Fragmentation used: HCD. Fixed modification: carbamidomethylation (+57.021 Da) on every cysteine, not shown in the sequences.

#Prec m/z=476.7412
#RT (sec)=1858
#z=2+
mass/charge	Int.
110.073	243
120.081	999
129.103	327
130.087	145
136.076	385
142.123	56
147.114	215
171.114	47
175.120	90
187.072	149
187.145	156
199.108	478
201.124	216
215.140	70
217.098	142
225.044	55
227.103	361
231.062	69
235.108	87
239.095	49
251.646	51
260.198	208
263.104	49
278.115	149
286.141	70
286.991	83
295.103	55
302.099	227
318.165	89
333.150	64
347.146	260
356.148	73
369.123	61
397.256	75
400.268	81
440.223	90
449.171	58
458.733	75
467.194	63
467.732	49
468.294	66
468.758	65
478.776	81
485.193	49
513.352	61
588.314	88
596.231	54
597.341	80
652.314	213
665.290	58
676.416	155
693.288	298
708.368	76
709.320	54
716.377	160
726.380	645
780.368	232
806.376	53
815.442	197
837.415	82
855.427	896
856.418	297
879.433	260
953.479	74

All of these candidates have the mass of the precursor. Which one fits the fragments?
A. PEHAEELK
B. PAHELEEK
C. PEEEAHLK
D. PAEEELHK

Option C. Ion types: b and y; matched: 8 for A, 3 for B, 13 for C and 4 for D.

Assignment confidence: very high
Peak identities: 147.11 (y1); 260.20 (y2); 397.26 (y3); 468.29 (y4); 597.34 (y5); 726.38 (y6); 855.43 (y7); 227.10 (b2); 356.15 (b3); 485.19 (b4); 693.29 (b6); 347.15 (b6++); 806.38 (b7); 129.10 (y1-H2O); 130.09 (y1-NH3); 708.37 (y6-H2O); 837.42 (y7-H2O); 199.11 (a2); 665.29 (a6); 467.73 (precursor-H2O++); 467.19 (int. EEAH); 110.07 (imm(H))